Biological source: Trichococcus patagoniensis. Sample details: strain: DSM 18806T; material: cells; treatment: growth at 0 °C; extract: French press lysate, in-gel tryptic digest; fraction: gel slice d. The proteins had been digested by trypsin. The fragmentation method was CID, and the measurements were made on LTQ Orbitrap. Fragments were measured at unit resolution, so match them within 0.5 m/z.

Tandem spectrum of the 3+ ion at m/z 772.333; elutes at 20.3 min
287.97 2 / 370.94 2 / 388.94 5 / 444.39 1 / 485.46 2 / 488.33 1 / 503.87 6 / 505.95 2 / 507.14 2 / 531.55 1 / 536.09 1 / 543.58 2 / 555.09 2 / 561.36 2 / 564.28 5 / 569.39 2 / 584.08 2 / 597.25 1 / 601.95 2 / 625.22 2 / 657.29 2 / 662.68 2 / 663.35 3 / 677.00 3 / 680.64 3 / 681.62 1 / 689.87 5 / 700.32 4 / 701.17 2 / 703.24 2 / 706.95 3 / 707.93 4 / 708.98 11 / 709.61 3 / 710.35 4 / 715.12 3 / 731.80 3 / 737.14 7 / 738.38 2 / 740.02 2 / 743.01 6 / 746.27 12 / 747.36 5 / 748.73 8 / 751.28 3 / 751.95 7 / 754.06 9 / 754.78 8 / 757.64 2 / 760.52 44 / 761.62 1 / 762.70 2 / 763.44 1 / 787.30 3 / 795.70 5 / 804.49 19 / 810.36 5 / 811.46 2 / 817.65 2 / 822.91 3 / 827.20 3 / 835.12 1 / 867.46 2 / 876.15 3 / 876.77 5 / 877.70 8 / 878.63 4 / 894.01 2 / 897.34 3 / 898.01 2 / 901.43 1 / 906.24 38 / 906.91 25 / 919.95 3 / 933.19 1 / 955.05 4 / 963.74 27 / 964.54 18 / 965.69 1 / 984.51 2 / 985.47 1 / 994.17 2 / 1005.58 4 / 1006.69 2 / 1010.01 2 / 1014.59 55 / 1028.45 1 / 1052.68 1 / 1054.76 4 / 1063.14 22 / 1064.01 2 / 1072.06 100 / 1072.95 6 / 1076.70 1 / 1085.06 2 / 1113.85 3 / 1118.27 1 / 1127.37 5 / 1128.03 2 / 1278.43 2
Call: ATDTDGFDNEHQSSFVSSENK - 99%
PTMs: none | Theoretical neutral mass: 2313.9622 Da | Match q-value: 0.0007 | From protein: Uncharacterized protein (C8U37_10779, A0A2T5ILL4) | Location: 119-139 | Organism: Trichococcus patagoniensis
Marked peaks: 564.28: y5 | 663.35: y6 | 810.36: y7 | 625.22: y11 2+ | 804.49: y14 2+ | 877.70: y15 2+ | 906.24: y16 2+ | 1014.59: y18 2+ | 1072.06: y19 2+ | 748.73: y20 3+ | 388.94: b4 | 709.61: b13 2+ | 876.15: b16 2+ | 963.74: y17 2+ or b18 2+ | 1063.14: y19-H2O 2+ or y19-NH3 2+ | 811.46: y7 isotope